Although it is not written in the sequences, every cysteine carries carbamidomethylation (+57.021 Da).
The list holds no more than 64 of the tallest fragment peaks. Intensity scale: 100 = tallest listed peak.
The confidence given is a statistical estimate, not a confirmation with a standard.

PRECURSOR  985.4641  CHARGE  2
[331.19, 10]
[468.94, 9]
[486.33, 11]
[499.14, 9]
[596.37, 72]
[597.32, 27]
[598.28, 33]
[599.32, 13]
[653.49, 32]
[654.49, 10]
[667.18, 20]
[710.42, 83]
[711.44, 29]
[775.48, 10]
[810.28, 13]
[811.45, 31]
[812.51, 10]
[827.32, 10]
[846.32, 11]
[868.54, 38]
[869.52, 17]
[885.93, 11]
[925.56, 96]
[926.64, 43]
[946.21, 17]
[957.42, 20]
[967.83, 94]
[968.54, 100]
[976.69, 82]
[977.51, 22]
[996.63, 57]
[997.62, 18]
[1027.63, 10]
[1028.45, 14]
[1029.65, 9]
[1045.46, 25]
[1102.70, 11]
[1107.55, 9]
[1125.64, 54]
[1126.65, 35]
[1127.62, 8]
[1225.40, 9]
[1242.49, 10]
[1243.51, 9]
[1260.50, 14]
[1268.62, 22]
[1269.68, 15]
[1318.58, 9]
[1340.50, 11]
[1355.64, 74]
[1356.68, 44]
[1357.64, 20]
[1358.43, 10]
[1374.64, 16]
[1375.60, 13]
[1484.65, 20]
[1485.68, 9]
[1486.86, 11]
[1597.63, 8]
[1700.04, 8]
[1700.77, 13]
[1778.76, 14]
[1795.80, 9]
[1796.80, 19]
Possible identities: {"QAASQESE(+14.02)EAGGTGGPPAGVR": 0.90}
Modified residues: methylation on E8 | Elemental formula: C79H128N26O33 | Calculated mass: 1968.9137 Da | Share of listed intensity explained: 70% | Protein: KN motif and ankyrin repeat domain-containing protein 2 (KANK2, Q63ZY3) | Species: Homo sapiens | Order not fixed by the main ion series: Q1-A2, A3-Q5, P16-A18, G19-V20
Annotated peaks:
m/z 331.19: y3
m/z 486.33: b5
m/z 596.37: y6
m/z 598.28: b6-NH3
m/z 599.32: b6-NH3 isotope
m/z 653.49: y7
m/z 654.49: y7 isotope
m/z 710.42: y8
m/z 711.44: y8 isotope
m/z 811.45: y9
m/z 812.51: y9 isotope
m/z 827.32: b8-H2O
m/z 868.54: y10
m/z 869.52: y10 isotope
m/z 885.93: y19 2+
m/z 925.56: y11
m/z 926.64: y11 isotope
m/z 957.42: b9-NH3
m/z 976.69: precursor-H2O 2+
m/z 996.63: y12
m/z 997.62: y12 isotope
m/z 1028.45: b10-NH3
m/z 1029.65: b10-NH3 isotope
m/z 1045.46: b10
m/z 1107.55: y13-H2O
m/z 1125.64: y13
m/z 1126.65: y13 isotope
m/z 1242.49: b13-H2O
m/z 1260.50: b13
m/z 1268.62: y14
m/z 1269.68: y14 isotope
m/z 1355.64: y15
m/z 1356.68: y15 isotope
m/z 1374.64: b15
m/z 1375.60: b15 isotope
m/z 1484.65: y16
m/z 1485.68: y16 isotope
m/z 1778.76: b20-NH3
m/z 1795.80: b20

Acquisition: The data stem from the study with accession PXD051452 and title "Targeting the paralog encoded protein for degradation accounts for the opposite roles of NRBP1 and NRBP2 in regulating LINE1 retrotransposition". The sample derives from Homo sapiens. Sample details: strain: MCF-7; material: cells; extract: immunoprecipitate, in-gel trypsin digest. The sample was digested using trypsin. The fragment scans are low resolution (about ±0.5 m/z).